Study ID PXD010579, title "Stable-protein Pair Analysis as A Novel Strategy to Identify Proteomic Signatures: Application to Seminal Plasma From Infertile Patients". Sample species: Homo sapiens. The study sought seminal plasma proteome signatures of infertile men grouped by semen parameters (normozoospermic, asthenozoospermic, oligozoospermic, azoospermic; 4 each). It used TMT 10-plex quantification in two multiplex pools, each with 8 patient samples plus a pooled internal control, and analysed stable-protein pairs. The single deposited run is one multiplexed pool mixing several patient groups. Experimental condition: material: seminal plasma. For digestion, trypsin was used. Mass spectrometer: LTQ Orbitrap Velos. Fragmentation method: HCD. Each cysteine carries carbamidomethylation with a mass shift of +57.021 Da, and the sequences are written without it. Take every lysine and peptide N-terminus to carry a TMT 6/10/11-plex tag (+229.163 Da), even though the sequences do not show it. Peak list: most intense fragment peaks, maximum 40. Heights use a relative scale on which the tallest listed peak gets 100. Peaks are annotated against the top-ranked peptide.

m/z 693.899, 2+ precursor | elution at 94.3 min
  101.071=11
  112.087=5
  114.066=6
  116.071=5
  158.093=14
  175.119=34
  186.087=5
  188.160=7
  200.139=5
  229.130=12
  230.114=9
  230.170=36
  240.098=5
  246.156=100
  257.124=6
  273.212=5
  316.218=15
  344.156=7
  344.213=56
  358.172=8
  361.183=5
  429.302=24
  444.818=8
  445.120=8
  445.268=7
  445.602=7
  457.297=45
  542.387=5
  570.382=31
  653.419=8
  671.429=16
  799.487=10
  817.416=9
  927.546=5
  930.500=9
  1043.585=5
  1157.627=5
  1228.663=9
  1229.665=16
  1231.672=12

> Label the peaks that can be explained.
{"101.071": "immonium Q", "112.087": "immonium R-NH3", "158.093": "y1-NH3", "175.119": "y1", "229.130": "y2-NH3", "230.114": "int(TQ)", "230.170": "cleaved tag", "246.156": "y2", "257.124": "int(QQ)", "316.218": "a1", "344.156": "y3-NH3", "344.213": "b1", "358.172": "int(TQQ)", "361.183": "y3", "429.302": "a2", "457.297": "b2", "542.387": "a3", "570.382": "b3", "653.419": "b4-H2O", "671.429": "b4", "799.487": "b5", "817.416": "y7", "927.546": "b6", "930.500": "y8", "1043.585": "y9"}

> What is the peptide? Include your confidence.
NIITQQVDAR (99%)

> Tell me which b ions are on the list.
b1, b2, b3, b4, b5 and b6.

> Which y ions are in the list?
y1, y2, y3, y7, y8 and y9.

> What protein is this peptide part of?
Mucin-6 (MUC6, Q6W4X9), residues 2383 to 2392.

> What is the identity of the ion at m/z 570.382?
The identity of the m/z 570.382 peak is b3: the first 3 residues (NII), charge 1+.